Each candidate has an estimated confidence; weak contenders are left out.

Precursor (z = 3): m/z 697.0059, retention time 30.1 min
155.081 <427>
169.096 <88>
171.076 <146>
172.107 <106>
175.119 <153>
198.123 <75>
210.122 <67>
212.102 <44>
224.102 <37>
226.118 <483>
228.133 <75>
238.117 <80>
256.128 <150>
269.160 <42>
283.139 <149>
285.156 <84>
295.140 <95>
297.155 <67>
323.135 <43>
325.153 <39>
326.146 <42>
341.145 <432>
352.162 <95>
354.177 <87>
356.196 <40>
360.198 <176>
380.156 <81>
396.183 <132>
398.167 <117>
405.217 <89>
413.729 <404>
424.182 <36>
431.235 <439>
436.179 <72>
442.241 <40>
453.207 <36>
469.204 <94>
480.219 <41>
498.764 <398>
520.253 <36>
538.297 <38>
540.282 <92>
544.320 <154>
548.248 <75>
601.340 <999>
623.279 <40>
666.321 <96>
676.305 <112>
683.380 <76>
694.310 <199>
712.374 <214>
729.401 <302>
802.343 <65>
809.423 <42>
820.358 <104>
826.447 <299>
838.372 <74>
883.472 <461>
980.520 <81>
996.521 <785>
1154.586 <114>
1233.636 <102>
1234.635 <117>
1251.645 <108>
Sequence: GSPGADGPAGAPGTP(+15.99)GPQGIAGQR (confidence 40%) or another sequence or form (confidence 60%)
Neutral mass: 2087.996 Da
Ions assigned: 601.34 [y6] | 996.52 [y10] | 226.12 [int(PQ)] | 883.47 [y9] | 431.24 [y4] | 341.15 [int(PGAD)] | 155.08 [int(PG)] | 413.73 [y8(2+)] | 498.76 [y10(2+)] | 729.40 [y7] | 826.45 [y8] | 712.37 [y7-17] | 360.20 [y3] | 544.32 [y5] | 175.12 [y1] | 256.13 [int(PGT)] | 283.14 [int(GPQ)] | 171.08 [int(P(+15.99)G)] | 398.17 [int(PGADG)] | 1234.64 [y13-18+i] | 1154.59 [y12] | 1251.65 [y13] | 820.36 [b11-18] | 1233.64 [y13-18] | 352.16 [b5-18] | 540.28 [y11-18(2+)] | 405.22 [y8-17(2+)] | 169.10 [int(PA)] | 238.12 [int(PGT-18)] | 198.12 [int(PQ-28)] | 838.37 [b11] | 297.16 [int(PAGA)] | 809.42 [y8-17] | 442.24 [y9(2+)] | 224.10 [b3-18] | 453.21 [int(P(+15.99)GPQG)]

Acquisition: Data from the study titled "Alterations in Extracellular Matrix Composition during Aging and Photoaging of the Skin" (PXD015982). Sample from Homo sapiens. Sample details: material: skin, hip; extract: insoluble ECM fraction (CNBr digest). The peptides result from digestion with trypsin. Instrument: LTQ Orbitrap Velos.